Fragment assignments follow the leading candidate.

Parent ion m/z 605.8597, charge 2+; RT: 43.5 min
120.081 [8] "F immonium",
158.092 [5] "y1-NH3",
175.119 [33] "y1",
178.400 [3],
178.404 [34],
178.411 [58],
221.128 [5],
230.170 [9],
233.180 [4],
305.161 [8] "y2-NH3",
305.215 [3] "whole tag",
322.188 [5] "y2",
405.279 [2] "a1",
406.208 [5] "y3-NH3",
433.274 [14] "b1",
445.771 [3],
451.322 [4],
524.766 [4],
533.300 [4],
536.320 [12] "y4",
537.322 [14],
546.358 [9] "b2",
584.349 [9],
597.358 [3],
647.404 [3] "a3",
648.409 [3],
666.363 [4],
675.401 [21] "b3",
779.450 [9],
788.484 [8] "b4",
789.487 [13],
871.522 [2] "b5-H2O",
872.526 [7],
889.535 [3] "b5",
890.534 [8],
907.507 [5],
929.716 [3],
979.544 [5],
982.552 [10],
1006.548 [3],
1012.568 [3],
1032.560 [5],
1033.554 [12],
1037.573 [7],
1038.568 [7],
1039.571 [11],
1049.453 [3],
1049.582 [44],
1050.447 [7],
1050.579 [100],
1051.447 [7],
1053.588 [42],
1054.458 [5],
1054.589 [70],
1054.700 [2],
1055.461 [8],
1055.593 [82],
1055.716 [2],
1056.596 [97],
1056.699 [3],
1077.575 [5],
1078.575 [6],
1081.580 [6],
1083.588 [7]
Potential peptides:
1. [TMTpro]-QLEITFR	almost certain
PTMs: a TMTpro tag on the N-terminus; Chemical formula: C49[13C]7H92N12[15N]2O15; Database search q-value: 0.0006; Neutral mass: 1209.705 Da; Cleavage: one end was not made by the enzyme; Residues the ladder does not order: none

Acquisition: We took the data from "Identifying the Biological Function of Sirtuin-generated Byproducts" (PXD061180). Species sampled: Homo sapiens. The sample: strain: HCT116; material: cell lysate; extract: soluble fraction after 48-58 °C heat gradient; multiplexed treatments: water control, O-acetyl-ADP-ribose, ADP-ribose, nicotinamide, NAD, AMP (1 mM each). Digestion was done with trypsin. MS2 spectra: HCD, acquired on Orbitrap Fusion Lumos.